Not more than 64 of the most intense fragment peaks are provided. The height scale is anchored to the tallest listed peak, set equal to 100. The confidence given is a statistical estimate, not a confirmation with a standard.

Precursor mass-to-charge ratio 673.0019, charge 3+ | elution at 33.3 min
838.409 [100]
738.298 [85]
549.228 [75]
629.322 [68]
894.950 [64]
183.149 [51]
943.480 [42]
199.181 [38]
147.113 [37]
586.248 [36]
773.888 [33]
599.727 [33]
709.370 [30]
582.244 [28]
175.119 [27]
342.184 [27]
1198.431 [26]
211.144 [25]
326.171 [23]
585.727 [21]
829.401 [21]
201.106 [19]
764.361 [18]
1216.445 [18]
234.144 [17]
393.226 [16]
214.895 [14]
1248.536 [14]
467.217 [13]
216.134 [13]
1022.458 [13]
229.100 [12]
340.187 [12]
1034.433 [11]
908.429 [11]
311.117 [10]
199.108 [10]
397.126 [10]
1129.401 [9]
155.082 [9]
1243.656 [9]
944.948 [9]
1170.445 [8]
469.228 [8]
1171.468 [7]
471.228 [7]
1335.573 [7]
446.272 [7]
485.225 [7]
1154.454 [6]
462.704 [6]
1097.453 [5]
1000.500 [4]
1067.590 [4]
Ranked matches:
  MPIEESSPEKVREEAASK (prob. 0.90)
Modified residues: none | Mass error: +0.2 ppm | Bonds covered: 8 of 17 | From protein: Nuclear receptor corepressor 1 (Ncor1, Q60974) | Protein positions: 1201-1218 | Neutral mass: 2015.984 Da | Order not shown by the fragments: P8-A16
Interpreted peaks: 147.11: y1; 201.11: a2; 216.13: y2-18; 229.10: b2; 234.14: y2; 340.19: internal-PIE; 342.18: b3; 469.23: internal-PIEE; 471.23: b4; 629.32: y17^3+; 709.37: y13^2+; 773.89: y14^2+; 829.40: y15-18^2+; 838.41: y15^2+; 894.95: y16^2+; 943.48: y17^2+; 1243.66: y11

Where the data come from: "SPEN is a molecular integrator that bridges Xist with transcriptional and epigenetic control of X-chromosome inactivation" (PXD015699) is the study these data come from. Material from Mus musculus was analysed. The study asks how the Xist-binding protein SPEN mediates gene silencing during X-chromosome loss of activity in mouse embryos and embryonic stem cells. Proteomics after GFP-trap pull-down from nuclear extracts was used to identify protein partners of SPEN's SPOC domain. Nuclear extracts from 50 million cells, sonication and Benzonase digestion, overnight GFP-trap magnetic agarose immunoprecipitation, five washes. Sample details: material: nuclear extract; extract: GFP-trap immunoprecipitate. Protein digestion was performed with trypsin. The instrument in this experiment was Q Exactive HF-X; ions were fragmented by HCD.